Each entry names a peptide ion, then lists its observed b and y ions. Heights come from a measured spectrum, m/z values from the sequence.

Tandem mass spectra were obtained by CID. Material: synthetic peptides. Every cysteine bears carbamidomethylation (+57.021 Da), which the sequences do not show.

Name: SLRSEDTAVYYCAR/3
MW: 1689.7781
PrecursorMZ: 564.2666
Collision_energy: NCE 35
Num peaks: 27
175.119 2 y(1)+
246.156 3 y(2)+
285.129 5 y(4)++
357.224 2 b(3)+
366.660 33 y(5)++
395.190 2 b(7)++
406.187 22 y(3)+
416.195 23 y(6)++
430.709 36 b(8)++
444.257 1 b(4)+
451.713 4 y(7)++
480.243 100 b(9)++
502.237 1 y(8)++
569.250 50 y(4)+
573.299 2 b(5)+
643.307 20 b(11)++
688.326 4 b(6)+
723.322 5 b(12)++
732.313 87 y(5)+
745.838 2 y(12)++
758.840 5 b(13)++
789.374 5 b(7)+
831.382 15 y(6)+
860.411 39 b(8)+
902.419 1 y(7)+
959.479 27 b(9)+
1122.543 3 b(10)+

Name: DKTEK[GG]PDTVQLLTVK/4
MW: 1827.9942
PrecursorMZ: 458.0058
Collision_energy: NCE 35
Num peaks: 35
147.113 4 y(1)+
173.092 2 b(3)++
230.660 4 y(4)++
244.129 5 b(2)+
246.181 5 y(2)+
271.808 2 b(6)+++
287.202 6 y(5)++
310.151 1 b(7)+++
343.833 12 b(8)+++
345.177 6 b(3)+
347.229 30 y(3)+
351.231 54 y(6)++
358.682 12 b(5)++
376.856 33 b(9)+++
400.766 13 y(7)++
407.209 6 b(6)++
419.542 69 b(10)+++
464.722 3 b(7)++
474.219 2 b(4)+
495.615 15 y(12)+++
508.803 4 y(9)++
515.246 100 b(8)++
529.298 12 y(13)+++
557.329 11 y(10)++
561.637 6 b(14)+++
564.780 82 b(9)++
571.996 10 y(14)+++
573.397 74 y(5)+
628.810 46 b(10)++
685.352 36 b(11)++
701.456 84 y(6)+
716.357 4 b(5)+
741.894 2 b(12)++
800.524 1 y(7)+
901.572 1 y(8)+

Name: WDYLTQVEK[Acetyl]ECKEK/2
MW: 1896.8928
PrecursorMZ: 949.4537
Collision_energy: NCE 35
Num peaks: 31
302.114 5 b(2)+
404.250 3 y(3)+
465.177 18 b(3)+
546.274 2 y(8)++
564.281 17 y(4)+
578.261 6 b(4)+
603.295 1 b(9)++
610.303 2 y(9)++
660.827 24 y(10)++
679.309 4 b(5)+
693.324 13 y(5)+
717.369 18 y(11)++
798.901 100 y(12)++
807.367 6 b(6)+
811.880 1 b(12)++
856.414 16 y(13)++
863.429 36 y(6)+
876.401 7 b(13)++
906.436 12 b(7)+
992.472 54 y(7)+
1035.478 5 b(8)+
1091.540 48 y(8)+
1205.584 5 b(9)+
1219.599 28 y(9)+
1320.646 68 y(10)+
1334.626 6 b(10)+
1433.730 13 y(11)+
1494.657 2 b(11)+
1596.794 3 y(12)+
1622.752 5 b(12)+
1751.795 6 b(13)+

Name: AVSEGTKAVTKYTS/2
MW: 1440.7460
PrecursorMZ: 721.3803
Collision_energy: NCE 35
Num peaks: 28
258.145 3 b(3)+
370.161 8 y(3)+
387.187 3 b(4)+
444.209 2 b(5)+
498.256 18 y(4)+
499.779 5 y(9)++
528.290 19 y(10)++
536.803 5 b(11)++
545.257 11 b(6)+
592.812 8 y(11)++
599.304 34 y(5)+
618.335 100 b(12)++
636.328 60 y(12)++
668.859 71 b(13)++
673.352 20 b(7)+
685.862 14 y(13)++
698.372 13 y(6)+
744.389 15 b(8)+
769.409 22 y(7)+
843.457 48 b(9)+
897.504 13 y(8)+
944.505 27 b(10)+
998.552 7 y(9)+
1055.573 21 y(10)+
1072.600 56 b(11)+
1184.616 3 y(11)+
1235.663 9 b(12)+
1271.648 13 y(12)+

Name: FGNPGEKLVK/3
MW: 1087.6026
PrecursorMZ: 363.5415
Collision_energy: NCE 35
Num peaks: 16
147.113 6 y(1)+
205.097 4 b(2)+
244.184 2 y(4)++
246.181 1 y(2)+
319.140 3 b(3)+
337.216 1 y(6)++
385.742 31 y(7)++
416.193 1 b(4)+
422.222 3 b(8)++
442.764 15 y(8)++
471.274 100 y(9)++
473.214 1 b(5)+
487.360 6 y(4)+
616.403 1 y(5)+
770.477 2 y(7)+
843.436 1 b(8)+

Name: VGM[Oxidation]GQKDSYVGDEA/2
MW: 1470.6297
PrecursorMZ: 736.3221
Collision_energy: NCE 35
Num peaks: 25
219.098 1 y(2)+
304.133 2 b(3)+
334.124 3 y(3)+
391.146 13 y(4)+
489.213 9 b(5)+
490.214 27 y(5)+
491.719 6 b(9)++
541.253 12 b(10)++
556.249 2 y(10)++
569.763 3 b(11)++
617.308 16 b(6)+
627.277 40 b(12)++
653.278 9 y(6)+
658.277 10 y(12)++
686.788 7 y(13)++
691.798 98 b(13)++
819.367 12 b(8)+
855.337 3 y(8)+
982.430 50 b(9)+
983.432 28 y(9)+
1081.498 100 b(10)+
1111.490 2 y(10)+
1138.520 12 b(11)+
1168.512 7 y(11)+
1253.547 15 b(12)+

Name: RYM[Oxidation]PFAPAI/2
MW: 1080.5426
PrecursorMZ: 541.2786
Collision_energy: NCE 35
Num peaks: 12
203.139 2 y(2)+
300.192 69 y(3)+
371.229 10 y(4)+
391.686 3 b(6)++
440.213 14 b(7)++
467.207 9 b(3)+
475.731 28 b(8)++
518.297 4 y(5)+
615.350 9 y(6)+
711.328 10 b(5)+
782.365 100 b(6)+
950.455 11 b(8)+

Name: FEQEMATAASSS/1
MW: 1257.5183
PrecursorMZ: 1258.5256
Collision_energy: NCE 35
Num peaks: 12
534.219 3 b(4)+
594.273 3 y(7)+
665.260 2 b(5)+
725.313 7 y(8)+
736.297 9 b(6)+
837.345 16 b(7)+
854.356 2 y(9)+
908.382 54 b(8)+
979.419 100 b(9)+
982.415 3 y(10)+
1066.451 57 b(10)+
1153.483 36 b(11)+

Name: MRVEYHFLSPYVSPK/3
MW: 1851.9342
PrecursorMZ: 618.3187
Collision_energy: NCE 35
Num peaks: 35
244.166 9 y(2)+
288.149 2 b(2)+
331.198 9 y(3)+
340.165 2 b(5)++
345.695 5 y(6)++
387.217 3 b(3)+
389.211 2 y(7)++
408.695 100 b(6)++
430.266 3 y(4)+
445.753 1 y(8)++
482.229 75 b(7)++
516.260 41 b(4)+
519.287 6 y(9)++
538.771 56 b(8)++
582.287 50 b(9)++
587.816 15 y(10)++
593.329 7 y(5)+
630.813 2 b(10)++
669.348 40 y(11)++
679.323 32 b(5)+
690.382 53 y(6)+
712.345 15 b(11)++
733.869 3 y(12)++
761.879 17 b(12)++
777.414 77 y(7)+
783.404 6 y(13)++
805.395 21 b(13)++
816.382 43 b(6)+
853.922 2 b(14)++
861.454 2 y(14)++
890.498 66 y(8)+
963.451 4 b(7)+
1037.567 31 y(9)+
1076.535 4 b(8)+
1163.567 5 b(9)+